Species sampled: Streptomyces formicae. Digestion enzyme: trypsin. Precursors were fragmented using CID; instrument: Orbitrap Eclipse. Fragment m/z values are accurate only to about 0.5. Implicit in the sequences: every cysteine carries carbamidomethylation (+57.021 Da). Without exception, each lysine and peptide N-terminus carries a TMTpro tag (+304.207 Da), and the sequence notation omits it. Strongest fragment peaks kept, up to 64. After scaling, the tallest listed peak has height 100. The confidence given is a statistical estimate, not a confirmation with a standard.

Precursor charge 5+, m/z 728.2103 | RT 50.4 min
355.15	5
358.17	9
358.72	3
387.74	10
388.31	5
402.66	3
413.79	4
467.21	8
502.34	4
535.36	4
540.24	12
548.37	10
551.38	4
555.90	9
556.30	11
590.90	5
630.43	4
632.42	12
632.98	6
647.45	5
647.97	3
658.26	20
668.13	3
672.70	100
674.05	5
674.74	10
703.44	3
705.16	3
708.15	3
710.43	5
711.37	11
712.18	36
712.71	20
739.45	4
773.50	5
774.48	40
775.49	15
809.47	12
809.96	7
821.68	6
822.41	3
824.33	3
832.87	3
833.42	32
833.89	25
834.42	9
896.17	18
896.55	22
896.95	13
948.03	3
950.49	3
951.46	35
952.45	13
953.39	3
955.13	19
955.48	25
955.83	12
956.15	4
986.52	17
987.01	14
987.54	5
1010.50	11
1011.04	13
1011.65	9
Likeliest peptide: EETGTEPQGKPEQPVQSKPEPK
Assignment confidence: 90%
Formula: C135[13C]28H266N32[15N]8O51
Bond coverage: 6 of 21
Protein match: Putative secreted protein (KY5_1774c, A0A291Q5B0)
Protein positions: 244-265
Order not fixed by the main ion series: E1-T5, P7-K10, P11-Q13, P14-K18, P19-E20, P21-K22
Annotation: y4^2+ = 387.74 | a2 = 535.36 | y2 = 548.37 | y12^3+ = 658.26 | b4-18 = 703.44 | y4 = 774.48 | y4 isotope = 775.49 | y9^2+ = 809.47 | b5 = 822.41 | b10^2+ = 833.42 | y16^3+ = 896.55 | b6 = 951.46 | b6 isotope = 952.45 | b18^3+ = 955.48 | y12^2+ = 986.52 | b13^2+ = 1010.50